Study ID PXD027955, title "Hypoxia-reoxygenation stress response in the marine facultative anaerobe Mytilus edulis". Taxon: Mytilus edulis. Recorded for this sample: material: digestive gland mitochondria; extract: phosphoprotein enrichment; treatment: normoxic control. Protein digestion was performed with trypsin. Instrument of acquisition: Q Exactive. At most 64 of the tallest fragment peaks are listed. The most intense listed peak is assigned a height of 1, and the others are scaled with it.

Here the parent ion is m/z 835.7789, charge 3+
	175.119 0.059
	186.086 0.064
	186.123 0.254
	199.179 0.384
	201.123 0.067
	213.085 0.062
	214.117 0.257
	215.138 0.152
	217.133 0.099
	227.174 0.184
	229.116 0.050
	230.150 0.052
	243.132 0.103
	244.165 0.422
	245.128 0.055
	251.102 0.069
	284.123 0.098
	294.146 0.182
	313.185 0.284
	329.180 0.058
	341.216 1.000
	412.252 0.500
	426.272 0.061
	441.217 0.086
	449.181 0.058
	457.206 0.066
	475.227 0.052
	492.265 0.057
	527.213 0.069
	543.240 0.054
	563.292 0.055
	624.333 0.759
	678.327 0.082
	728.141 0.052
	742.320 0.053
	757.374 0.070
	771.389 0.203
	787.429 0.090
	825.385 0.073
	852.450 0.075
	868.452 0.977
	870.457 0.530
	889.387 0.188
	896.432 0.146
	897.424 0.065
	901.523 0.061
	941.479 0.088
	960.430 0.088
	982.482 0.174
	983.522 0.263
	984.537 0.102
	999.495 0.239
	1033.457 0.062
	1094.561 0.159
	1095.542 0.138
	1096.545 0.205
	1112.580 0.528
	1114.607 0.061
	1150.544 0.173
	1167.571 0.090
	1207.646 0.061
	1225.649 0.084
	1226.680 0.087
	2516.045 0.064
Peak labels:
  341.216 y3
  868.452 y8
  624.333 y6
  870.457 b8
  1112.580 b10
  412.252 y4
  244.165 y2
  199.179 a2
  983.522 b9
  1096.545 y10
  771.389 b7
  227.174 b2
  982.482 y9
  1150.544 y11-NH3
  1094.561 b10-H2O
  215.138 LT internal
  1095.542 b10-NH3
  243.132 LE internal
  217.133 PF-CO internal
  284.123 PDA internal
  1167.571 y11
  1225.649 b11
  852.450 b8-H2O
  201.123 EV-CO internal
  457.206 PFPD internal
  186.086 GQ internal
  213.085 PD internal
  1207.646 b11-H2O
  245.128 PF internal
  229.116 EV internal
Call: LLTGQEEVLELIANNPFPDAPPK
ID confidence: near certain, 99%
Runners-up: none
Modified residues: none; Elemental formula: C114H181N27O36; Monoisotopic mass: 2504.3163 Da; Error: -0.6 ppm; Intensity explained: 70%; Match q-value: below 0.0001; Protein: Lipase maturation factor (MEDL_9336, A0A8S3QCE1); Residues: 264-286; Protein's organism: Mytilus edulis; Measured neutral mass: 2504.315 Da; Residues whose order the peaks leave open: T3-E7, P16-F17, P18-D19, P22-K23